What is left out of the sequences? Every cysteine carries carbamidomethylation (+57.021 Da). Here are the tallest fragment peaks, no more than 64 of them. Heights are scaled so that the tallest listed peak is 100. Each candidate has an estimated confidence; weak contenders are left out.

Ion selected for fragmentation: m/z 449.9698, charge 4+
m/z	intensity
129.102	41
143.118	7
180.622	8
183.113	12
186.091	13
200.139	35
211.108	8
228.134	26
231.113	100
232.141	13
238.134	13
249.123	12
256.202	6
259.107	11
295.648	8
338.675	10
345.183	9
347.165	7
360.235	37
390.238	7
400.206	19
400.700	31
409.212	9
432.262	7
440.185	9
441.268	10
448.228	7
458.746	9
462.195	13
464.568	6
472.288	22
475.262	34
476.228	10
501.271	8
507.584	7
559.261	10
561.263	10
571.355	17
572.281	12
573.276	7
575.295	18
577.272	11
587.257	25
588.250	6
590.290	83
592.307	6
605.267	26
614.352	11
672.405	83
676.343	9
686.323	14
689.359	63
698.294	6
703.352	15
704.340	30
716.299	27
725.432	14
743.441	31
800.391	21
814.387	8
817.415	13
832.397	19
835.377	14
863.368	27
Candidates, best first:
1. EFEDRGFVQVDDGRK, probability 0.99
Modifications: none
Calculated mass: 1795.8489 Da
Explained intensity: 42%
Bond coverage: 8 of 14
Taxon: Homo sapiens
Order not shown by the fragments: E1-F2, D4-F7, G13-K15
Marked peaks:
129.102	41	y1-H2O
143.118	7	?
180.622	8	y3 2+
183.113	12	?
186.091	13	?
200.139	35	?
211.108	8	?
228.134	26	?
231.113	100	?
232.141	13	?
238.134	13	y4 2+
249.123	12	a2
256.202	6	?
259.107	11	b2-H2O
295.648	8	y5 2+
338.675	10	?
345.183	9	y6 2+
347.165	7	?
360.235	37	y3
390.238	7	?
400.206	19	y7-H2O 2+
400.700	31	y7-NH3 2+
409.212	9	y7 2+
432.262	7	?
440.185	9	?
441.268	10	?
448.228	7	?
458.746	9	y8 2+
462.195	13	?
464.568	6	y12 3+
472.288	22	?
475.262	34	y4
476.228	10	int DRGF
501.271	8	?
507.584	7	y13 3+
559.261	10	?
561.263	10	?
571.355	17	?
572.281	12	y5-H2O
573.276	7	?
575.295	18	?
577.272	11	?
587.257	25	?
588.250	6	?
590.290	83	y5
592.307	6	?
605.267	26	?
614.352	11	?
672.405	83	?
676.343	9	?
686.323	14	?
689.359	63	y6
698.294	6	?
703.352	15	?
704.340	30	?
716.299	27	b6-H2O
725.432	14	?
743.441	31	?
800.391	21	y7-NH3
814.387	8	?
817.415	13	y7
832.397	19	?
835.377	14	?
863.368	27	b7-H2O

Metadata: The sample was taken from Homo sapiens. The digest was prepared with trypsin. Ions fragmented via HCD.